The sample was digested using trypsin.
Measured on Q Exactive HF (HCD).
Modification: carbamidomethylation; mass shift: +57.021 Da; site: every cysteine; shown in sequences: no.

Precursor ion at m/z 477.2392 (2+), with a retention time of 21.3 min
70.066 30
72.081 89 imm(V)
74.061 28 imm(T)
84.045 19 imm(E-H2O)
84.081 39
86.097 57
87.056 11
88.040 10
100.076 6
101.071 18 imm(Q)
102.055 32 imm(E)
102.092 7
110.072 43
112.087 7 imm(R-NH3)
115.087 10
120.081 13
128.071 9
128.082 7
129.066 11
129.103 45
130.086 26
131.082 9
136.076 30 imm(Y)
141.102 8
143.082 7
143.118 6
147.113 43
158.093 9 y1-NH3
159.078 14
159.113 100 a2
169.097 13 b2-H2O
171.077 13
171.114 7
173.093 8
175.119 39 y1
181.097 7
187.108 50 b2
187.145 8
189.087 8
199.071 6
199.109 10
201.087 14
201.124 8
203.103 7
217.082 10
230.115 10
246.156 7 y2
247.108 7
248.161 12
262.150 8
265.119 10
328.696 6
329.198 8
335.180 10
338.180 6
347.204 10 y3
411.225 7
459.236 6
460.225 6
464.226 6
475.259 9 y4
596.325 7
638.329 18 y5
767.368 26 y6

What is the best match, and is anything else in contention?
SVEYQTAR
Reliability: 0.99

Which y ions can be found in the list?
y1, y2, y3, y4, y5 and y6.

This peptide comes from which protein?
Protein transport protein sec16 (sec-16a.2, H2KZQ8, Caenorhabditis elegans), residues 1220 to 1227.